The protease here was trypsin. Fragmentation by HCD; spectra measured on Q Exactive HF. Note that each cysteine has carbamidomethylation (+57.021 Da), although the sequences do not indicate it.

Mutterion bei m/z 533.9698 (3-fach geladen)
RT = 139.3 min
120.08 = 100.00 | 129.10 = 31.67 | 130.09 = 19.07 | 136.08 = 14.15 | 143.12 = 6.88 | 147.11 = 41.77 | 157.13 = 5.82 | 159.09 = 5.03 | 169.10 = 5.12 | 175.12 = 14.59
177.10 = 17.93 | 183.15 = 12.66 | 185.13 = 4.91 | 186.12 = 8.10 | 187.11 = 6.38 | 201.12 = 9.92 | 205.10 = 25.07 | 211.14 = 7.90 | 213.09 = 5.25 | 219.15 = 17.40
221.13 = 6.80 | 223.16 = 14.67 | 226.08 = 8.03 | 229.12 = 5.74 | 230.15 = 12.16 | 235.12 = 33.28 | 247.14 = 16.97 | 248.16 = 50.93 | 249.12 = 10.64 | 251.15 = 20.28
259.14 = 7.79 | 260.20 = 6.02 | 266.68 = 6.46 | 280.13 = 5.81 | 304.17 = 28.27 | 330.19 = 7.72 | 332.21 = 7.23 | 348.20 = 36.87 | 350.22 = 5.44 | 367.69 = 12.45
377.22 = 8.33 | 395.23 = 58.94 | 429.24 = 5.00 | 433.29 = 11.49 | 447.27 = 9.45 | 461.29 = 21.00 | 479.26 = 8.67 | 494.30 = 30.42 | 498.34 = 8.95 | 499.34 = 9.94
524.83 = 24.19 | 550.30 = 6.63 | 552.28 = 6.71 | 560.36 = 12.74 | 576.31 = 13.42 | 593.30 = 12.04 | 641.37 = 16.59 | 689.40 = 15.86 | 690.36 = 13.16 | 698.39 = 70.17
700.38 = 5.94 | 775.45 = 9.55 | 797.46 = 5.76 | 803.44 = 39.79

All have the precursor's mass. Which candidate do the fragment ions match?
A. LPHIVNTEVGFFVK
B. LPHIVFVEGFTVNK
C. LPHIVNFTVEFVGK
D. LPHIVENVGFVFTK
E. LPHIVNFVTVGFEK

The answer is D.

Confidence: very strong, 99%
Peak assignments:
m/z 120.08: imm. F
m/z 129.10: y1-H2O+
m/z 130.09: y1-NH3+
m/z 147.11: y1+
m/z 177.10: internal-GF-CO
m/z 183.15: a2+
m/z 201.12: internal-VE-CO
m/z 205.10: internal-GF
m/z 211.14: b2+
m/z 219.15: internal-FV-CO
m/z 221.13: internal-FT-CO
m/z 223.16: internal-HI-CO
m/z 229.12: internal-VE
m/z 230.15: y2-H2O+
m/z 235.12: internal-PH
m/z 247.14: internal-FV
m/z 248.16: y2+
m/z 249.12: internal-FT
m/z 251.15: internal-HI
m/z 304.17: internal-VGF
m/z 330.19: b3-H2O+
m/z 348.20: b3+
m/z 350.22: internal-HIV
m/z 377.22: y3-H2O+
m/z 395.23: y3+
m/z 433.29: a4+
m/z 447.27: internal-PHIV
m/z 461.29: b4+
m/z 479.26: internal-HIVE
m/z 494.30: y4+
m/z 560.36: b5+
m/z 576.31: internal-PHIVE
m/z 641.37: y5+
m/z 689.40: b6+
m/z 698.39: y6+
m/z 775.45: a7+
m/z 797.46: y7+
m/z 803.44: b7+